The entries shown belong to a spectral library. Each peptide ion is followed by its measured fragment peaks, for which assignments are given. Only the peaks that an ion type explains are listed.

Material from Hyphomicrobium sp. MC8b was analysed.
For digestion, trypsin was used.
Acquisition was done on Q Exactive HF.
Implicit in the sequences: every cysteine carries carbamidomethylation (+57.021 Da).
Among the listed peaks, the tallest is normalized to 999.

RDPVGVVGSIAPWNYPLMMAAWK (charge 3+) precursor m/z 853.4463
183.15; 303 int. PL-CO / 211.14; 374 int. PL / 226.12; 199 b4-NH3^2+ / 256.14; 254 int. PW-CO / 272.14; 262 b2 / 284.14; 455 int. PW / 312.68; 59 b6^2+ / 333.19; 157 y2 / 362.21; 75 b7^2+ / 398.18; 440 int. PWN /
404.23; 134 y3 / 425.23; 57 b9-H2O^2+ / 468.25; 58 b4 / 475.27; 73 y4 / 525.28; 236 b5 / 544.26; 57 int. PLMMA / 561.24; 140 int. PWNY / 596.35; 147 a6 / 606.31; 139 y5 / 615.30; 150 int. PLMMAA /
624.35; 774 b6 / 723.42; 168 b7 / 737.35; 139 y6 / 780.43; 152 b8 / 839.47; 147 a9 / 849.46; 769 b9-H2O / 850.45; 377 b9-NH3 / 867.47; 582 b9 / 947.49; 812 y8 / 952.56; 458 a10 /
980.56; 299 b10 / 1023.60; 894 a11 / 1051.59; 999 b11 / 1110.55; 237 y9 / 1224.60; 213 y10 / 1507.72; 227 y12 / 1508.72; 237 y12 iso1
Match probability: 90%

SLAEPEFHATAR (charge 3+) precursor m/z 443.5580
102.06; 123 E immonium / 110.07; 187 H immonium / 112.09; 16 R-NH3 immonium / 120.08; 61 F immonium / 157.13; 63 int. LA-CO / 158.09; 64 y1-NH3 / 173.13; 999 a2 / 175.12; 265 y1 / 181.11; 23 int. HA-CO / 185.13; 67 int. LA /
199.11; 166 int. EP-CO / 201.09; 45 int. AE / 201.12; 221 b2 / 209.10; 79 int. HA / 227.10; 202 int. EP / 229.13; 18 y2-NH3 / 257.14; 28 int. FH-CO / 278.15; 110 y5^2+ / 285.13; 29 int. FH / 347.20; 63 y3 /
351.69; 51 y6^2+ / 356.17; 19 int. FHA / 374.17; 19 int. PEF / 407.20; 23 y7-H2O^2+ / 418.24; 153 y4 / 464.73; 89 y8^2+ / 511.23; 16 int. PEFH / 555.30; 207 y5 / 702.37; 186 y6 / 831.41; 122 y7 /
928.46; 130 y8
Match probability: 99%